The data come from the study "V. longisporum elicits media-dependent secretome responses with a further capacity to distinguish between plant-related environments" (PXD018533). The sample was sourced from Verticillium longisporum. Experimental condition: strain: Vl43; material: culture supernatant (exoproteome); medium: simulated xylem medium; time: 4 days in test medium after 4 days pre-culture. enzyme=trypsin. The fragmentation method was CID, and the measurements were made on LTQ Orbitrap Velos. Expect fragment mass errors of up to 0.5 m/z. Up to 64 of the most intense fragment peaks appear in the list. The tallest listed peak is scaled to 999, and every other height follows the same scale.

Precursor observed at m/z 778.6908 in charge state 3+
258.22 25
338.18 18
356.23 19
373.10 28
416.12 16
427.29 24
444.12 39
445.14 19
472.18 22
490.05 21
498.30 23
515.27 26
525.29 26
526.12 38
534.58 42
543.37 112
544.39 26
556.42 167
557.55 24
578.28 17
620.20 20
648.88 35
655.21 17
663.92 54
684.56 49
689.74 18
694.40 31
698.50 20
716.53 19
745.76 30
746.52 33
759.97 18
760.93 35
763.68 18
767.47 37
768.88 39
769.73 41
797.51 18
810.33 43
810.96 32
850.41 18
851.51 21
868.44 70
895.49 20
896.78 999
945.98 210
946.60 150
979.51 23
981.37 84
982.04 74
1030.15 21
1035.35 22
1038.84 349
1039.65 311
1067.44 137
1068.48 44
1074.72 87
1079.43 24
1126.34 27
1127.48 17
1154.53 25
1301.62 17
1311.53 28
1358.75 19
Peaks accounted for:
b(2) 258.22
b(3) 373.10
b(4) 444.12
b(5)-H2O 525.29
b(5) 543.37
b(5) isotope 544.39
y(4) 556.42
y(4) isotope 557.55
y(5) 684.56
y(7)-NH3 851.51
y(15)++ 896.78
y(16)++ 945.98
y(17)++ 981.37
y(18)++ 1038.84
y(19)++ 1074.72
Call: WADAVGDESYAWDALQPHFR
Confidence: 0.99
Modified residues: none | Calculated mass: 2333.0501 Da | Error: +0.2 ppm | Share of listed intensity explained: 54% | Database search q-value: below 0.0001 | Precursor neutral mass: 2333.051 Da